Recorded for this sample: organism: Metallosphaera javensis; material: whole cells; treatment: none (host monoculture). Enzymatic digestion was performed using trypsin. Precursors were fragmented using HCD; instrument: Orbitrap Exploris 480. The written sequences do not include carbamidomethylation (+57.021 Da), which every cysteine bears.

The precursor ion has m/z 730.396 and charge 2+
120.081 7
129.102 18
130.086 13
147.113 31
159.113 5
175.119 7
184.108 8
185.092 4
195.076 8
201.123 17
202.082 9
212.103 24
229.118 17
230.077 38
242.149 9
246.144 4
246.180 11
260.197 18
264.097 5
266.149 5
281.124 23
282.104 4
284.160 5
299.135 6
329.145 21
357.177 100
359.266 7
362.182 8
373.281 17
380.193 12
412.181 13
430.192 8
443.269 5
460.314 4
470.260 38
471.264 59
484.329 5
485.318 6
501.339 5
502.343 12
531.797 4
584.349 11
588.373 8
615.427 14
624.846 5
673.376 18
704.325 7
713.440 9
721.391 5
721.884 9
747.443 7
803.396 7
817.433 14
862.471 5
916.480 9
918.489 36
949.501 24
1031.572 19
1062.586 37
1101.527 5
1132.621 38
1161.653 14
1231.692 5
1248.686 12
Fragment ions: 147.113: y1 +K, 260.197: y2 +I, 373.281: y3 +L, 747.443: y6 +KMD, 862.471: y7 +D, 949.501: y8 +S, 1062.586: y9 +L, 531.797: y9^2, 1161.653: y10 +V, 1248.686: y11 +S, 624.846: y11^2, 673.376: y12^2 +P, 212.103: b2 +NP, 299.135: b3 +S, 129.102: y1-H2O, 130.086: y1-NH3, 195.076: b2-NH3, 281.124: b3-H2O, 380.193: b4-H2O, 184.108: a2, 721.391: precursor-H2O^2, 721.884: precursor-NH3^2, 266.149: internal PSV-H2O, 284.160: internal PSV
Hits:
#1 NPSVLSDKMDLIK, high
Elemental formula: C63H110N16O21S
Intensity explained: 35%
Bonds covered: 10 of 12
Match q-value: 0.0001
Precursor neutral mass: 1458.777 Da